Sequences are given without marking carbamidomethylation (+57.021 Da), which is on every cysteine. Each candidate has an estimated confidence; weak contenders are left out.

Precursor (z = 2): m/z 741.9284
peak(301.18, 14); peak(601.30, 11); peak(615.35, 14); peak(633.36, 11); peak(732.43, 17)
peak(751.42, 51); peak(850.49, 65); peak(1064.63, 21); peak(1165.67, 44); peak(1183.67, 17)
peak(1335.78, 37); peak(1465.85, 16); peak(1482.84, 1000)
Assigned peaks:
301.18  y_3+
615.35  b_5-H2O+
633.36  b_5+
732.43  b_6+
751.42  y_6+
850.49  y_7+
1064.63  y_8+
1165.67  y_9+
1335.78  y_11+
1482.84  parent+
Peptide matches:
* FGLTK(hib)VFFRPGK | 90%
Theoretical neutral mass: 1481.8395 Da
Mass error: +1.9 ppm
Share of listed intensity explained: 97%
Bond coverage: 6 of 11
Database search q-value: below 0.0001
From protein: Unconventional myosin-VI (Myo6, Q64331)
Taxon: Mus musculus
Neutral mass: 1481.842 Da
Order not shown by the fragments: G2-L3, F7-R9, P10-K12

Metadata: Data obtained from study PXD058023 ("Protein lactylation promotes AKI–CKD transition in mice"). The material is from Mus musculus. Recorded for this sample: material: kidney. The protein sample was treated with trypsin for digestion. The mass spectrometer used for acquisition was timsTOF Pro. Processing: isotope clusters collapsed and converted to charge 1; other peaks left as measured.